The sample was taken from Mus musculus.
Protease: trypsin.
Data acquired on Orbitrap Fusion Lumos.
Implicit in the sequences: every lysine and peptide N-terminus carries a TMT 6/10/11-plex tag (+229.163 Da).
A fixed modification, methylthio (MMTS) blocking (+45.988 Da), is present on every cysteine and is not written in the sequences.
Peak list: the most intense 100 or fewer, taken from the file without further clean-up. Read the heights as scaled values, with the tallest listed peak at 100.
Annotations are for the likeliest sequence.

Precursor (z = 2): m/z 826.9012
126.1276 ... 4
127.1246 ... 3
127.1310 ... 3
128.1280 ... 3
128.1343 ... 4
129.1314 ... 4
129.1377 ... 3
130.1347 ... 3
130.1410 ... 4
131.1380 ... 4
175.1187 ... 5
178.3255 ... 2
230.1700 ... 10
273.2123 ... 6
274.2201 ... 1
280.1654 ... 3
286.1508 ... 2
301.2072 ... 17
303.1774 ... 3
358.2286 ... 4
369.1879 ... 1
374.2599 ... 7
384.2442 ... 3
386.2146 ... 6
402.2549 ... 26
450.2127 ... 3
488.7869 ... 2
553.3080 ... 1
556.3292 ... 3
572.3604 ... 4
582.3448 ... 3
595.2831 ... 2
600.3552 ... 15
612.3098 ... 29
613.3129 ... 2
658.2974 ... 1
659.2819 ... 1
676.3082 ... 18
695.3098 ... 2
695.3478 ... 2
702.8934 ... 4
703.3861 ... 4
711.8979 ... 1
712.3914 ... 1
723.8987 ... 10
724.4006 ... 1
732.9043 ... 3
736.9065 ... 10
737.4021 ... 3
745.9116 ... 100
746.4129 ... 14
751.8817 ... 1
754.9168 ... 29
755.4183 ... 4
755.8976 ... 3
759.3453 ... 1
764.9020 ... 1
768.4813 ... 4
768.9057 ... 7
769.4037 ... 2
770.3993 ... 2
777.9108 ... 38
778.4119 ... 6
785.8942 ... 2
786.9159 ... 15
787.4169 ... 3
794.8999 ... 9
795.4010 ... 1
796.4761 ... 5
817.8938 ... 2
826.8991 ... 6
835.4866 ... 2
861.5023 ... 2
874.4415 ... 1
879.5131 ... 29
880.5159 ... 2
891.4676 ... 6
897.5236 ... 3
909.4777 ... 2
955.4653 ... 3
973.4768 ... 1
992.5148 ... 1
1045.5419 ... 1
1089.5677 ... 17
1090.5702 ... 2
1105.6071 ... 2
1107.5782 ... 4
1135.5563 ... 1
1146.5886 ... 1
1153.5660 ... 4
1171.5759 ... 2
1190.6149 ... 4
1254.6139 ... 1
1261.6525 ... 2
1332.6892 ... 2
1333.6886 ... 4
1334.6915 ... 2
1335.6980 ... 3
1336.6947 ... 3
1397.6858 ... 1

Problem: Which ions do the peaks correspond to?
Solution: [(175.1187, "y1 +R"), (303.1774, "y2 +Q"), (450.2127, "y3 +M[Oxidation]"), (676.3082, "y5 +PE"), (301.2072, "b1 +A"), (402.2549, "b2 +T"), (600.3552, "b4 +PT"), (796.4761, "b6 +PV"), (286.1508, "y2-NH3"), (386.2146, "y3-CH4SO"), (612.3098, "y5-CH4SO"), (658.2974, "y5-H2O"), (659.2819, "y5-NH3"), (759.3453, "y6-H3PO4"), (955.4653, "y8-H3PO4"), (1153.5660, "y10-H3PO4"), (1254.6139, "y11-H3PO4"), (384.2442, "b2-H2O"), (582.3448, "b4-H2O"), (879.5131, "b7-H3PO4"), (1105.6071, "b9-H3PO4"), (273.2123, "a1"), (374.2599, "a2"), (572.3604, "a4"), (768.4813, "a6"), (777.9108, "parent-H3PO4++"), (794.8999, "parent-CH4SO++"), (817.8938, "parent-H2O++"), (826.8991, "parent++"), (230.1700, "tag ion"), (126.1276, "reporter ion"), (127.1246, "reporter ion"), (127.1310, "reporter ion"), (128.1280, "reporter ion"), (128.1343, "reporter ion"), (129.1314, "reporter ion"), (129.1377, "reporter ion"), (130.1347, "reporter ion"), (130.1410, "reporter ion"), (131.1380, "reporter ion"), (613.3129, "y5-CH4SO M+1"), (778.4119, "parent-H3PO4++ M+1"), (795.4010, "parent-CH4SO++ M+1"), (880.5159, "b7-H3PO4 M+1")]

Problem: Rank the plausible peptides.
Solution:
- ATPTPVT[Phospho]PEM[Oxidation]QR - 99%

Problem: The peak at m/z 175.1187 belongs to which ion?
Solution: The peak at m/z 175.1187 is the ion y1, which here means the last residue (R), charge 1+.

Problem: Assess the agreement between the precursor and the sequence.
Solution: Calc. m/z 826.8995, error +2.1 ppm.

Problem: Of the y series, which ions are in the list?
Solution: y1, y2, y3 and y5.